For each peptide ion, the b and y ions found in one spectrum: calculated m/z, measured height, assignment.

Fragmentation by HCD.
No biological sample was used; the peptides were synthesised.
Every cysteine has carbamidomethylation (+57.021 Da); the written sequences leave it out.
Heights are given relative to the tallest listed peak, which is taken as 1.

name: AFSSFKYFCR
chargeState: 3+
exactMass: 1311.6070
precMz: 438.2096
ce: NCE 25
mz: [175.119, 219.113, 335.150, 387.192, 460.726, 482.218, 504.242, 547.758, 621.292, 645.281, 773.376, 920.445]
y: [0.02, 0.12, 0.02, 0.06, 0.10, 0.09, 0.12, 1.00, 0.17, 0.18, 0.05, 0.02]
ion: ["y1", "b2", "y2", "y5^2", "y6^2", "y3", "y7^2", "y8^2", "y9^2", "y4", "y5", "y6"]

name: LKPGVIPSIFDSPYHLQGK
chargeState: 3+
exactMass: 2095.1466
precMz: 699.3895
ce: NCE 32
mz: [147.113, 204.134, 242.186, 332.193, 339.239, 421.730, 445.277, 465.246, 495.329, 522.759, 582.336, 596.293, 608.413, 652.835, 696.351, 744.878, 792.498, 801.420, 842.452, 879.465, 905.582, 927.991, 929.484, 1044.511, 1167.677, 1191.579, 1304.663, 1391.695, 1488.748]
y: [0.15, 0.15, 0.46, 0.17, 0.91, 0.13, 0.17, 0.20, 0.04, 0.04, 0.22, 0.11, 0.07, 0.07, 0.07, 1.00, 0.09, 0.24, 0.50, 0.04, 0.09, 0.48, 0.43, 0.43, 0.02, 0.39, 0.07, 0.11, 1.00]
ion: ["y1", "y2", "b2", "y3", "b3", "y7^2", "y4", "y8^2", "b5", "y9^2", "y5", "y10^2", "b6", "y11^2", "y12^2", "y13^2", "b8", "y14^2", "y7", "y16^2", "b9", "y17^2", "y8", "y9", "b11", "y10", "y11", "y12", "y13"]

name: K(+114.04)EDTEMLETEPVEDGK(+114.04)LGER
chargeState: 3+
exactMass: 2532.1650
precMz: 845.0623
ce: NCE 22
mz: [175.119, 361.183, 372.188, 387.217, 474.267, 487.215, 509.252, 545.740, 596.264, 607.312, 660.785, 671.833, 709.311, 717.305, 722.357, 758.845, 773.426, 786.879, 843.421, 848.345, 888.453, 908.941, 961.430, 973.462, 1017.496, 1030.460, 1081.500, 1087.002, 1090.472, 1116.564, 1180.034, 1191.520, 1213.617, 1320.562, 1342.660, 1443.707]
y: [0.03, 0.07, 0.03, 0.07, 0.07, 0.05, 0.06, 0.12, 0.11, 1.00, 0.13, 0.10, 0.05, 0.08, 0.22, 0.06, 0.10, 0.09, 0.04, 0.14, 0.13, 0.04, 0.17, 0.05, 0.13, 0.05, 0.10, 0.09, 0.16, 0.07, 0.03, 0.07, 0.71, 0.35, 0.06, 0.04]
ion: ["y1", "y3", "b2", "y6^2", "y4", "b3", "y8^2", "b8^2", "b9^2", "y10^2", "b10^2", "y11^2", "b11^2", "b5", "y12^2", "b12^2", "y6", "y13^2", "y14^2", "b6", "y7", "y15^2", "b7", "y16^2", "y8", "b16^2", "y18^2", "b17^2", "b8", "y9", "b19^2", "b9", "y10", "b10", "y11", "y12"]

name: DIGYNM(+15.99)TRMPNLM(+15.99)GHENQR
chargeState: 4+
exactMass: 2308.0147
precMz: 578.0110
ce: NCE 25
mz: [175.119, 229.118, 286.140, 500.238, 500.735, 546.263, 582.933, 606.283, 620.947, 675.301, 694.309, 740.343, 887.379, 930.917]
y: [0.02, 0.10, 0.03, 0.01, 0.01, 0.01, 0.02, 0.03, 0.12, 0.06, 1.00, 0.02, 0.01, 0.02]
ion: ["y1", "b2", "b3", "y12^3", "y8^2", "y4", "y14^3", "y10^2", "y15^3", "y16^3", "y17^3", "y6", "y7", "y15^2"]

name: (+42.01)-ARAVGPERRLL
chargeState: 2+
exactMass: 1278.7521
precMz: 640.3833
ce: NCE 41
mz: [132.102, 245.186, 249.145, 270.156, 297.672, 341.193, 392.245, 401.287, 440.262, 470.290, 497.283, 505.809, 518.294, 557.388, 574.836, 594.336, 723.378, 783.484, 840.505, 879.480, 939.573, 1010.611]
y: [0.04, 0.08, 0.02, 0.56, 0.01, 0.18, 0.03, 0.36, 0.26, 0.03, 1.00, 0.03, 0.24, 0.20, 0.09, 0.05, 0.34, 0.02, 0.04, 0.10, 0.02, 0.08]
ion: ["y1", "y2", "b5^2", "b2", "b6^2", "b3", "y6^2", "y3", "b4", "y8^2", "b5", "y9^2", "b9^2", "y4", "b10^2", "b6", "b7", "y6", "y7", "b8", "y8", "y9"]

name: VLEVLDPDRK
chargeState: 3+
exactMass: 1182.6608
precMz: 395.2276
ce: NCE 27
mz: [147.113, 152.111, 213.160, 258.150, 303.214, 315.664, 342.202, 372.206, 418.241, 421.740, 441.271, 486.261, 515.294, 542.803, 630.321, 743.405, 842.473, 971.516]
y: [0.02, 0.02, 0.23, 0.46, 0.14, 0.05, 0.21, 0.11, 0.08, 0.15, 0.04, 0.19, 1.00, 0.16, 0.31, 0.31, 0.10, 0.02]
ion: ["y1", "y2^2", "b2", "y4^2", "y2", "y5^2", "b3", "y6^2", "y3", "y7^2", "b4", "y8^2", "y4", "y9^2", "y5", "y6", "y7", "y8"]

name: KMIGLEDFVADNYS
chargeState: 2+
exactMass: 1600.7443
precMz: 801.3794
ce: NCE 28
mz: [106.050, 260.143, 269.113, 373.227, 383.156, 394.205, 430.248, 467.739, 498.183, 517.273, 543.332, 552.792, 569.220, 610.305, 667.326, 668.289, 672.375, 748.858, 787.402, 815.357, 934.470, 1033.539, 1104.576, 1219.603, 1333.646]
y: [0.03, 0.14, 0.92, 0.37, 0.12, 0.01, 0.09, 0.10, 0.06, 0.14, 0.49, 0.09, 0.13, 0.21, 0.21, 0.06, 0.28, 0.66, 0.28, 0.02, 0.56, 1.00, 0.46, 0.36, 0.22]
ion: ["y1", "b2", "y2", "b3", "y3", "b7^2", "b4", "b8^2", "y4", "b9^2", "b5", "b10^2", "y5", "b11^2", "b12^2", "y6", "b6", "b13^2", "b7", "y7", "b8", "b9", "b10", "b11", "b12"]

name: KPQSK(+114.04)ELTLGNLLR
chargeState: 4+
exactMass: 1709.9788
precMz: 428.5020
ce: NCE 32
mz: [175.119, 226.155, 288.203, 342.195, 354.214, 401.287, 406.717, 441.246, 463.259, 513.783, 515.330, 572.352, 685.436, 812.426, 925.510]
y: [0.62, 0.22, 1.00, 0.05, 0.17, 0.55, 0.11, 0.12, 0.10, 0.16, 0.44, 0.91, 0.16, 0.19, 0.08]
ion: ["y1", "b2", "y2", "b5^2", "b3", "y3", "b6^2", "b4", "b7^2", "b8^2", "y4", "y5", "y6", "b6", "b7"]

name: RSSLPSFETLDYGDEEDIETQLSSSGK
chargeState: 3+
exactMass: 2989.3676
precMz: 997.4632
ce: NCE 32
mz: [147.113, 204.134, 291.166, 331.172, 378.198, 444.257, 452.730, 465.230, 503.254, 541.309, 578.314, 628.341, 706.373, 775.410, 807.421, 904.452, 936.463, 1005.500, 1049.547, 1118.584, 1164.574, 1233.611, 1293.617, 1396.674, 1422.659, 1453.696, 1568.723, 1594.708, 1757.771, 1826.808]
y: [0.18, 0.20, 0.27, 0.11, 0.42, 0.85, 0.06, 0.67, 0.14, 0.06, 0.55, 0.27, 0.21, 0.37, 0.64, 0.62, 0.74, 0.35, 0.27, 0.37, 0.37, 1.00, 0.26, 0.23, 0.07, 0.15, 0.19, 0.19, 0.08, 0.05]
ion: ["y1", "y2", "y3", "b3", "y4", "b4", "b8^2", "y5", "b9^2", "b5", "y6", "b6", "y7", "b7", "y8", "b8", "y9", "b9", "y10", "b10", "y11", "b11", "y12", "b12", "y13", "b13", "b14", "y15", "y16", "b16"]

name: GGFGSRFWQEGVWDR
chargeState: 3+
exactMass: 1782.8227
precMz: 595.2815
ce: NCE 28
mz: [115.050, 175.119, 238.616, 262.119, 288.150, 290.146, 319.140, 445.212, 448.214, 476.225, 512.243, 562.273, 575.294, 576.765, 605.275, 632.315, 689.836, 709.342, 733.352, 761.358, 761.863, 835.397, 889.416, 895.421, 1023.480, 1152.522, 1209.544]
y: [0.04, 0.14, 0.02, 0.08, 0.02, 0.08, 0.03, 0.01, 0.05, 0.45, 0.10, 0.07, 0.12, 0.08, 0.05, 0.63, 0.05, 0.09, 0.20, 0.47, 1.00, 0.13, 0.10, 0.12, 0.05, 0.01, 0.03]
ion: ["b2", "y1", "y3^2", "b3", "y4^2", "y2", "b4", "y7^2", "b8^2", "y3", "b9^2", "b6", "y4", "b10^2", "b11^2", "y5", "y10^2", "b7", "y11^2", "y6", "y12^2", "y13^2", "y7", "b8", "b9", "b10", "b11"]

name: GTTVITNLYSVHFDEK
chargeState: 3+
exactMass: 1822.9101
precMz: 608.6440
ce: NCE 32
mz: [147.113, 159.076, 260.124, 276.155, 338.158, 359.193, 387.693, 391.182, 431.209, 472.277, 512.740, 538.251, 569.282, 626.304, 675.310, 676.828, 687.367, 733.370, 774.378, 774.888, 782.904, 833.428, 861.410, 1024.473, 1137.557, 1251.600, 1352.648, 1465.732]
y: [0.21, 0.25, 0.15, 0.71, 0.08, 0.22, 0.02, 0.23, 0.07, 0.02, 0.15, 0.41, 0.18, 0.36, 1.00, 0.88, 0.03, 0.72, 0.41, 0.02, 0.13, 0.07, 0.93, 0.99, 0.27, 0.29, 0.27, 0.04]
ion: ["y1", "b2", "b3", "y2", "y5^2", "b4", "y6^2", "y3", "y7^2", "b5", "y8^2", "y4", "y9^2", "y10^2", "y5", "y11^2", "b7", "y12^2", "y6", "b14^2", "y13^2", "y14^2", "y7", "y8", "y9", "y10", "y11", "y12"]

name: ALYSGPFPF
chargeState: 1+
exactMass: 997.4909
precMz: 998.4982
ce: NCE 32
mz: [185.128, 263.139, 348.192, 410.207, 435.224, 492.245, 507.260, 564.282, 589.298, 651.314, 736.366, 814.377]
y: [0.03, 1.00, 0.03, 0.06, 0.02, 0.03, 0.07, 0.07, 0.02, 0.05, 0.04, 0.03]
ion: ["b2", "y2", "b3", "y3", "b4", "b5", "y4", "y5", "b6", "y6", "b7", "y7"]